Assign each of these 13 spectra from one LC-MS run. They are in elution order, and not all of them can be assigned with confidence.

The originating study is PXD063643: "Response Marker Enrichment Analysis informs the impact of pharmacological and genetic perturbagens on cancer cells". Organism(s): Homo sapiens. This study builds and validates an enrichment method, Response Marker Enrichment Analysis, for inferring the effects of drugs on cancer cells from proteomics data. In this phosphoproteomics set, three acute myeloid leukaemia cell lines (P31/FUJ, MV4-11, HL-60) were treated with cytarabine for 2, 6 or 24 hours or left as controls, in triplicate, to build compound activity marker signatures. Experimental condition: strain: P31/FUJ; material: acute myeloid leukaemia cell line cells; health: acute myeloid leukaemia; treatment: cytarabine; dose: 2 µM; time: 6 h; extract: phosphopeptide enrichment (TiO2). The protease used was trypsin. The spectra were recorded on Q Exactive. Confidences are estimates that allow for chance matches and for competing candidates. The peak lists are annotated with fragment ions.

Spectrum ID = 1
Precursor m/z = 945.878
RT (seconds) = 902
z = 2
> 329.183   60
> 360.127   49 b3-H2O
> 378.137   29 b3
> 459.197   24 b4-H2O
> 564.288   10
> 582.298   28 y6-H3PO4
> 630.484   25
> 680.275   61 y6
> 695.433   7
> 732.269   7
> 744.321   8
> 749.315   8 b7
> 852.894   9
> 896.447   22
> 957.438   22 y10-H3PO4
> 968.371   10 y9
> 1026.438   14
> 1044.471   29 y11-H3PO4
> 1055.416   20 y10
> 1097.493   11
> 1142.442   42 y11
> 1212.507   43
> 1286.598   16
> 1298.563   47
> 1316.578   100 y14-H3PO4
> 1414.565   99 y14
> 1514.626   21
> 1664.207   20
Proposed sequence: M(ox)ETVSNASSSSNPSS(ph)PGR (prob. 0.70); or M(ox)ETVSNASSSSNPS(ph)SPGR (prob. 0.20)
From protein: Sister chromatid cohesion protein PDS5 homolog B (PDS5B, Q9NTI5)
Taxon: Homo sapiens

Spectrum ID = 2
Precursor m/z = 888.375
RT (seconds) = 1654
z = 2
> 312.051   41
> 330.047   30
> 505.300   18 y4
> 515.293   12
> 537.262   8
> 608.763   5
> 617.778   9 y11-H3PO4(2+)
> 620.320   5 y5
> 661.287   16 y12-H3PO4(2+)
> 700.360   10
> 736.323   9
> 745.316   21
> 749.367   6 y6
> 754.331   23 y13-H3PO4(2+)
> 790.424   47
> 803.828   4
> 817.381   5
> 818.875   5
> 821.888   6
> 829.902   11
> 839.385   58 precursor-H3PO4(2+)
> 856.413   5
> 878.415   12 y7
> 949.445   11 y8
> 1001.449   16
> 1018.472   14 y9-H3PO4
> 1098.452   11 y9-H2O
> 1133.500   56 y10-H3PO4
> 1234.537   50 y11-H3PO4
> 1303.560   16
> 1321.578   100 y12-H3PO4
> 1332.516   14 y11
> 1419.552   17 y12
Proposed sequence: GLWSTDS(ph)AEEDKETK (prob. 0.98)
Backbone bonds with an ion: 7 of 14
From protein: M-phase phosphoprotein 8 (MPHOSPH8, Q99549)
Taxon: Homo sapiens

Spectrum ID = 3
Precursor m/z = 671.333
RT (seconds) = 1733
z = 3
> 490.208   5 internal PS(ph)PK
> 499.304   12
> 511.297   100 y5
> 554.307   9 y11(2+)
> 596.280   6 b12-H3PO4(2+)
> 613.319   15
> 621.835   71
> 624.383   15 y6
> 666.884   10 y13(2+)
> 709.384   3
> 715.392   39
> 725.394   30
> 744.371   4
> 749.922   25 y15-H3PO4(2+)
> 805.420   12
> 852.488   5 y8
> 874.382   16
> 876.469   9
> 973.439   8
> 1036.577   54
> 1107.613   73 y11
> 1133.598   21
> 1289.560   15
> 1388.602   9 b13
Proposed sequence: ASQEPS(ph)PKPGTEVIPAAPR (prob. 0.90)
Backbone bonds with an ion: 5 of 18
From protein: FLYWCH family member 2 (FLYWCH2, Q96CP2)
Taxon: Homo sapiens

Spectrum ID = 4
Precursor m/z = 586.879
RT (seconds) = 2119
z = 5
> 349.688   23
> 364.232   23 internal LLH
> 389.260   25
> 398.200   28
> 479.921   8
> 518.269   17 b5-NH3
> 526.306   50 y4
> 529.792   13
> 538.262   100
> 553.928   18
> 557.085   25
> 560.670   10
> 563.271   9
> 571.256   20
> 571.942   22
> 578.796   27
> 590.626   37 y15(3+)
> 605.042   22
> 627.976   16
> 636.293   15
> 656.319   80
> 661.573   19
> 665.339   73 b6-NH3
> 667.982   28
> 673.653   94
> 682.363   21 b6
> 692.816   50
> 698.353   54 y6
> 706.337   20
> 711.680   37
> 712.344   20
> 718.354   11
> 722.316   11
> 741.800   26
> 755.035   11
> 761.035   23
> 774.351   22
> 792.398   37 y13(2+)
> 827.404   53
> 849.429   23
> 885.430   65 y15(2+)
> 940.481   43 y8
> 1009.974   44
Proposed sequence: GNLLHFPS(ph)SQGEEEKEKLEGDHTIR (prob. 0.55); or GNLLHFPSS(ph)QGEEEKEKLEGDHTIR (prob. 0.35)
From protein: TP53-binding protein 1 (TP53BP1, Q12888)
Taxon: Homo sapiens

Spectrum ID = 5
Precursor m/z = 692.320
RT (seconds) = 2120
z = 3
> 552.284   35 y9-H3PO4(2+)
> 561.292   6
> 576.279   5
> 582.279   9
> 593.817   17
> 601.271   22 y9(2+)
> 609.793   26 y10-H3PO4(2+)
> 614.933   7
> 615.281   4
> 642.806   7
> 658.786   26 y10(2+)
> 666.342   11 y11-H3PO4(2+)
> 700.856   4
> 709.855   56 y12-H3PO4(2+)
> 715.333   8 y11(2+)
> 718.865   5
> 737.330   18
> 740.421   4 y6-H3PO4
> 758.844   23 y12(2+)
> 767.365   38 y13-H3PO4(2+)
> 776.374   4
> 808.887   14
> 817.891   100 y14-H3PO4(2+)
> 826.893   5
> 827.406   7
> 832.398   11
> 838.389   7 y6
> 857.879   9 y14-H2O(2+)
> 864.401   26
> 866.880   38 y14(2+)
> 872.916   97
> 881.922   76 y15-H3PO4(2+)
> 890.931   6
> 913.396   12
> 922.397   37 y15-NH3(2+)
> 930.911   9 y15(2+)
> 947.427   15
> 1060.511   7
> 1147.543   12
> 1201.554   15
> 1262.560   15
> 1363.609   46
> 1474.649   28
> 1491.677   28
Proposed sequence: TLQTDSIDSFETQRT(ph)PR (prob. 0.70); or TLQTDSIDSFET(ph)QRTPR (prob. 0.15); or TLQTDSIDS(ph)FETQRTPR (prob. 0.15)
From protein: Retinoblastoma-associated protein (RB1, P06400)
Taxon: Homo sapiens

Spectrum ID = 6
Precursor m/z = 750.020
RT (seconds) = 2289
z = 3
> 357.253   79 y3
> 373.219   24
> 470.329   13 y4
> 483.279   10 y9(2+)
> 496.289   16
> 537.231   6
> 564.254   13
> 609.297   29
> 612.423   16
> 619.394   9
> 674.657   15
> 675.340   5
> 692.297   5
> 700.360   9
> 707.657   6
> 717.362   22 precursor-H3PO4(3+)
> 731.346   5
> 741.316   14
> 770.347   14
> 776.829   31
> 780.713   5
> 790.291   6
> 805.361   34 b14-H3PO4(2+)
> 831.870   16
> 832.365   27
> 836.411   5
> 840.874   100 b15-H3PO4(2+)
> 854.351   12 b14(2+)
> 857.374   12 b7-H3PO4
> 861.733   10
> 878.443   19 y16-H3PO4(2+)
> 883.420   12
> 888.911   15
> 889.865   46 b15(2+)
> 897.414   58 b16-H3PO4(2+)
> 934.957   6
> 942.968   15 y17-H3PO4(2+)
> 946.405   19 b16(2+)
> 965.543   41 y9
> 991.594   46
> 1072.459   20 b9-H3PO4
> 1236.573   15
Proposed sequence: KHEFMS(ph)DTNLSEHAAIPLK (prob. 0.65); or KHEFMSDT(ph)NLSEHAAIPLK (prob. 0.25)
From protein: Dedicator of cytokinesis protein 2 (DOCK2, Q92608)
Taxon: Homo sapiens

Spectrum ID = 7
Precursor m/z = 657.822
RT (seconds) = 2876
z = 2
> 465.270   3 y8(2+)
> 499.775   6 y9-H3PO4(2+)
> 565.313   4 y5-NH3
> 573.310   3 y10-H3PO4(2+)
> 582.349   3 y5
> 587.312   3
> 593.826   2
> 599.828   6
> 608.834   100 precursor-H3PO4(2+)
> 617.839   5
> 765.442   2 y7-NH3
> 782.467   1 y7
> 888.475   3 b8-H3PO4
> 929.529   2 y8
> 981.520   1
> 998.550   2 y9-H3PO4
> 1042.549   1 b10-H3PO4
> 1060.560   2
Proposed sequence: AFS(ph)FSLPRPGR (prob. 0.99)
Backbone bonds with an ion: 3 of 10
From protein: RAS guanyl-releasing protein 2 (RASGRP2, Q7LDG7)
Taxon: Homo sapiens

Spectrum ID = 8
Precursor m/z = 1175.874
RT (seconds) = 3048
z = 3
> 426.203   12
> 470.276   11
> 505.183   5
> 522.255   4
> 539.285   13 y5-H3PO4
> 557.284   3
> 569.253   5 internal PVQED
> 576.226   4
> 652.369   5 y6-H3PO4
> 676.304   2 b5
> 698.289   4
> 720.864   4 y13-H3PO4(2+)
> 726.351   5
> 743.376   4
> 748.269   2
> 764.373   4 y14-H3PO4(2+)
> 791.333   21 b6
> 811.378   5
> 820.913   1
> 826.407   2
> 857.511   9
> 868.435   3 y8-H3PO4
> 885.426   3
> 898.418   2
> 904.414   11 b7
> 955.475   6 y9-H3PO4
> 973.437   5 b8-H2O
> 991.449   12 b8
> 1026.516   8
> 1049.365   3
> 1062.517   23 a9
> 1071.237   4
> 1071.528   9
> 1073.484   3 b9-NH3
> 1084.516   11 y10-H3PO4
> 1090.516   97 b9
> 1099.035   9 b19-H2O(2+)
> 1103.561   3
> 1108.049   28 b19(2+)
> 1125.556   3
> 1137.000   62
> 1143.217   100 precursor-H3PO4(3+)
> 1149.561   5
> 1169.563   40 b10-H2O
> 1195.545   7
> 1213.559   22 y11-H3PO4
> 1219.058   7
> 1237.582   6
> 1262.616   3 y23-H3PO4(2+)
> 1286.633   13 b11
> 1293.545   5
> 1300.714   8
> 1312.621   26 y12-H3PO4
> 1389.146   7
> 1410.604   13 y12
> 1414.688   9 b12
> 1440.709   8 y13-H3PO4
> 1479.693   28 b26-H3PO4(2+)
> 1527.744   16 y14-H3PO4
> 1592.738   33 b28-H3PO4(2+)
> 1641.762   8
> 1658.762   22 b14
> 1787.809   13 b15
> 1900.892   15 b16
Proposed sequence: REDFQDISVPVQEDELSKVEESSEIS(ph)PEPK (prob. 0.95)
Backbone bonds with an ion: 12 of 29
From protein: Ubiquitin carboxyl-terminal hydrolase 1 (USP1, O94782)
Taxon: Homo sapiens

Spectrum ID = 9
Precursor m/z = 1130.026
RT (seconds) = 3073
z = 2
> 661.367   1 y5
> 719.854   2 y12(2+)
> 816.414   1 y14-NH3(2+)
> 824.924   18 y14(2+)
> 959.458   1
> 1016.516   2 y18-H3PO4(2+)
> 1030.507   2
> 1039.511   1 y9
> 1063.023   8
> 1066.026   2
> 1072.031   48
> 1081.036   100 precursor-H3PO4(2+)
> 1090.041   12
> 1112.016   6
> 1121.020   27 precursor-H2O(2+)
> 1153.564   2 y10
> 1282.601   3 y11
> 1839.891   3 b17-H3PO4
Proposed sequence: ELSNS(ph)PLRENSFGSPLEFR (prob. 0.75); or ELS(ph)NSPLRENSFGSPLEFR (prob. 0.15)
From protein: Serine/arginine repetitive matrix protein 2 (SRRM2, Q9UQ35)
Taxon: Homo sapiens

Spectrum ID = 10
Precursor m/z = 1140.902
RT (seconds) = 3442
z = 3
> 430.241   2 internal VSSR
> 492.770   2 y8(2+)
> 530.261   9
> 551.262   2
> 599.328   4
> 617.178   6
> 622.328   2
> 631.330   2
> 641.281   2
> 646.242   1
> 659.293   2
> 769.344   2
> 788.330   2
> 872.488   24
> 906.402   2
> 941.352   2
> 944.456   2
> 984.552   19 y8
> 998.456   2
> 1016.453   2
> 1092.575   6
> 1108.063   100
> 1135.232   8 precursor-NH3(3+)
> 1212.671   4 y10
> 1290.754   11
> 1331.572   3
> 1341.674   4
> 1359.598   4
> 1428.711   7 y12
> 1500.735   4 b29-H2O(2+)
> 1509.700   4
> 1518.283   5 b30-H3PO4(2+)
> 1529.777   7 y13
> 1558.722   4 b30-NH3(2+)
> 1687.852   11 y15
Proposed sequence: EVSSRPST(ph)PGLSVVSGISATSEDIPNKIEDLR (prob. 0.15); or EVSS(ph)RPSTPGLSVVSGISATSEDIPNKIEDLR (prob. 0.10); or EVS(ph)SRPSTPGLSVVSGISATSEDIPNKIEDLR (prob. 0.10); or EVSSRPS(ph)TPGLSVVSGISATSEDIPNKIEDLR (prob. 0.10)

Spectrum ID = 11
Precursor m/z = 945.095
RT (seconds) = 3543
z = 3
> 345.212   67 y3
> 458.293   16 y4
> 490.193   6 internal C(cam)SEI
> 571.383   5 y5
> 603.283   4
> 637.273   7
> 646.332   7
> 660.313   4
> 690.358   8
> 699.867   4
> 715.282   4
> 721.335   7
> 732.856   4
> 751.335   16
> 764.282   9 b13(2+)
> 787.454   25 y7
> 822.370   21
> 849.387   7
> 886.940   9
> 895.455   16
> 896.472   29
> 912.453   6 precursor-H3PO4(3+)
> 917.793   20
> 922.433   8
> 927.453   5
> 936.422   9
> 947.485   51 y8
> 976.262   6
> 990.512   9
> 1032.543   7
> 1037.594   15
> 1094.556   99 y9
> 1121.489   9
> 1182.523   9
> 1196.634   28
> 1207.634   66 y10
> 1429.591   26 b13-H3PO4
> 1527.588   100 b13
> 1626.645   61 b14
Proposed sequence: KIIVTDS(ph)DDDDDDVIFC(cam)SEILPTK (prob. 0.50); or KIIVT(ph)DSDDDDDDVIFC(cam)SEILPTK (prob. 0.35)
From protein: Transcriptional regulator Kaiso (ZBTB33, Q86T24)
Taxon: Homo sapiens

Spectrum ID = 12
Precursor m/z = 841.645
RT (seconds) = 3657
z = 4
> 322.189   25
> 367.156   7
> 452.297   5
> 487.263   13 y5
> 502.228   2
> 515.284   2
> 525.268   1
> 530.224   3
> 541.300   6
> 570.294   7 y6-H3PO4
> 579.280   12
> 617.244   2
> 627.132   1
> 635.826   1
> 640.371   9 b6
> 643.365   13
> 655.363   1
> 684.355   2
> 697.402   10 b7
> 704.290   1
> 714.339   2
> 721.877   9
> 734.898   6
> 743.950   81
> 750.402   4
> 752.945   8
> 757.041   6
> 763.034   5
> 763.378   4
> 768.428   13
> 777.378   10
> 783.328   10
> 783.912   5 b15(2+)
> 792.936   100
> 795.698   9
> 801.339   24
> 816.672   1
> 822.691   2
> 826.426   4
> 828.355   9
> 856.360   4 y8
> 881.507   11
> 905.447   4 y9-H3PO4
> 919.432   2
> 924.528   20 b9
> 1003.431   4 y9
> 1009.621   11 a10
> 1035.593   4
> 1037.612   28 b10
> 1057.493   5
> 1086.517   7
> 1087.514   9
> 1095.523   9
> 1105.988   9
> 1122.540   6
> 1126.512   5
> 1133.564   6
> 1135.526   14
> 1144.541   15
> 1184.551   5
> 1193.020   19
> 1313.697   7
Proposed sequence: RVVLGDGVQLPPGDYSTT(ph)PGGTLFSTT(ph)PGGTR (prob. 0.45); or RVVLGDGVQLPPGDYS(ph)TTPGGTLFSTT(ph)PGGTR (prob. 0.15); or RVVLGDGVQLPPGDYST(ph)TPGGTLFSTT(ph)PGGTR (prob. 0.10); or RVVLGDGVQLPPGDYSTTPGGT(ph)LFSTT(ph)PGGTR (prob. 0.10)

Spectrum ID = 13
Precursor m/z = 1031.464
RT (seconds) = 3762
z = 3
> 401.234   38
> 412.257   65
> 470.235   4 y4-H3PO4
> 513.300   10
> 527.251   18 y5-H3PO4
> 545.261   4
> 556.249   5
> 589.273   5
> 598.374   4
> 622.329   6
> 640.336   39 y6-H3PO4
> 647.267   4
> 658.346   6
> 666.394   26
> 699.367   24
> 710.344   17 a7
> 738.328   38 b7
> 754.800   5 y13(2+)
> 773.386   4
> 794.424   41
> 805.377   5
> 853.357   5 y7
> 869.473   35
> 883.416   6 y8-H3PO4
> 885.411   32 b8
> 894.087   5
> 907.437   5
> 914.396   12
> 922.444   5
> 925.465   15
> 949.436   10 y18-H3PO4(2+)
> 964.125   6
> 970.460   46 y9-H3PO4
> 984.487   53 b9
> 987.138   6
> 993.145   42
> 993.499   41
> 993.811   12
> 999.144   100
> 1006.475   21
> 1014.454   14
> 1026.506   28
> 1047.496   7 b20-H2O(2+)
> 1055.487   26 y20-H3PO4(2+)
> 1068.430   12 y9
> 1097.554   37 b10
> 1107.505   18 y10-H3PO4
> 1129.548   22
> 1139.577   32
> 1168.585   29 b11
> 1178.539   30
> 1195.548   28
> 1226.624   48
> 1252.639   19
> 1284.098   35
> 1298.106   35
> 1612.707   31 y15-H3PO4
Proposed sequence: DSLLDGHFVLATLSDTDSHSQDLGS(ph)PER (prob. 0.98)
Backbone bonds with an ion: 8 of 27
From protein: Cell cycle checkpoint control protein RAD9A (RAD9A, Q99638)
Taxon: Homo sapiens